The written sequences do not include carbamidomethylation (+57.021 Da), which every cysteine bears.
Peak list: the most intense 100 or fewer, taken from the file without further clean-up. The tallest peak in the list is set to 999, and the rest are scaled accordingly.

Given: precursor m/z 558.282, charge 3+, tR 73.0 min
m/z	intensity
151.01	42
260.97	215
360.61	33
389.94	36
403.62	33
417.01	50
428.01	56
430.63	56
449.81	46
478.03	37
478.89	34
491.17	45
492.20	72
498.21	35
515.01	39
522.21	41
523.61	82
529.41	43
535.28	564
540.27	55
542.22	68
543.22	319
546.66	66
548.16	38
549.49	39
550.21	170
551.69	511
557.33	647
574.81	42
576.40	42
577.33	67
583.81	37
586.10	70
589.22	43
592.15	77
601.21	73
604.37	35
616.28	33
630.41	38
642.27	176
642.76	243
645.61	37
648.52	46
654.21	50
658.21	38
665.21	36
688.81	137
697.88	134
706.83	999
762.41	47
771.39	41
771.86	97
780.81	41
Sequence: MEETISQHGGMLIAR (0.99)
Modifications: none | Theoretical neutral mass: 1671.8073 Da | Protein: Small ribosomal subunit protein bS6 (rpsF, S7TQL5) | Residues: 26-40 | Species: Desulfococcus multivorans
What each peak is:
m/z 260.97: b2
m/z 491.17: b4
m/z 535.28: y10++
m/z 604.37: b5
m/z 642.76: y12++
m/z 697.88: y13-H2O++
m/z 706.83: y13++
m/z 771.86: y14++

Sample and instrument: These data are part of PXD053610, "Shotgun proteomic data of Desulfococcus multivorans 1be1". Species of origin: Desulfococcus multivorans DSM 2059. Recorded for this sample: strain: 1be1 (DSM 2059); material: cells; extract: whole-cell lysate, tryptic digest (soluble proteins, shotgun). Enzyme: trypsin. Spectra were acquired on Bruker Daltonics amaZon series. The fragment scans are low resolution (about ±0.5 m/z).